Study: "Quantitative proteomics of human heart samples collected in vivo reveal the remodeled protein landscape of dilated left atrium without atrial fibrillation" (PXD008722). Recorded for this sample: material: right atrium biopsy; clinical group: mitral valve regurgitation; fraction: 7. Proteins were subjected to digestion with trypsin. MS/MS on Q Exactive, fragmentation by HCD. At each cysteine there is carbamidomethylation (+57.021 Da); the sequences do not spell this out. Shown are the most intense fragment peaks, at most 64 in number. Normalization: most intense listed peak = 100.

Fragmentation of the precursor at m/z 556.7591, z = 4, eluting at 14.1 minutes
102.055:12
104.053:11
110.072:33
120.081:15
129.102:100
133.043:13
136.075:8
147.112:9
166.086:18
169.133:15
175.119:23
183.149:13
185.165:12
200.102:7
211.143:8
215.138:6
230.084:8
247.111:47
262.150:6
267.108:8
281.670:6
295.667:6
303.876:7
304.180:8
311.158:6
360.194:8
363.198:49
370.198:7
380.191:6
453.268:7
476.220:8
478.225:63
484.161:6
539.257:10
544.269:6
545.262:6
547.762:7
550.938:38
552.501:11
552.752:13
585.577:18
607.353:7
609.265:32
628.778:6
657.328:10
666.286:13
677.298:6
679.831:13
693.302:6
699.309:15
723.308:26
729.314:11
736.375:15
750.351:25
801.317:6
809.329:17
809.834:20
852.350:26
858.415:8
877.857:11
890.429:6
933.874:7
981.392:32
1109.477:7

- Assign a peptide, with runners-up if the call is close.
  KVIEHCSNFKEENMDTSR
P(correct): 99%

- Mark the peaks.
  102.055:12 Imm-E
104.053:11 Imm-M
110.072:33 Imm-H
120.081:15 Imm-F
129.102:100 none
133.043:13 Imm-C(cam)
136.075:8 none
147.112:9 none
166.086:18 none
169.133:15 none
175.119:23 y1
183.149:13 none
185.165:12 none
200.102:7 none
211.143:8 b2-NH3
215.138:6 none
230.084:8 none
247.111:47 none
262.150:6 y2
267.108:8 internal-EH
281.670:6 none
295.667:6 b5-NH3(2+)
303.876:7 none
304.180:8 b5(2+)
311.158:6 none
360.194:8 none
363.198:49 y3
370.198:7 none
380.191:6 internal-IEH
453.268:7 b4-NH3
476.220:8 b8-NH3(2+)
478.225:63 y4
484.161:6 none
539.257:10 b13(3+)
544.269:6 none
545.262:6 none
547.762:7 none
550.938:38 none
552.501:11 p-NH3(4+)
552.752:13 p-NH3(4+) 13C
585.577:18 y14(3+)
607.353:7 b5
609.265:32 y5
628.778:6 y10(2+)
657.328:10 none
666.286:13 y16(3+)
677.298:6 none
679.831:13 none
693.302:6 none
699.309:15 y17(3+)
723.308:26 y6
729.314:11 y12(2+)
736.375:15 none
750.351:25 b6-NH3
801.317:6 none
809.329:17 y13(2+)
809.834:20 y13(2+) 13C
852.350:26 y7
858.415:8 none
877.857:11 y14(2+)
890.429:6 none
933.874:7 y15-NH3(2+)
981.392:32 y8
1109.477:7 y9

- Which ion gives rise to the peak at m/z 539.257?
  That peak, m/z 539.257, is b13(3+): the first 13 residues (KVIEHCSNFKEEN), charge 3+.

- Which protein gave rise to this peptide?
  Protein zer-1 homolog (ZER1, Q7Z7L7), residues 749 to 766.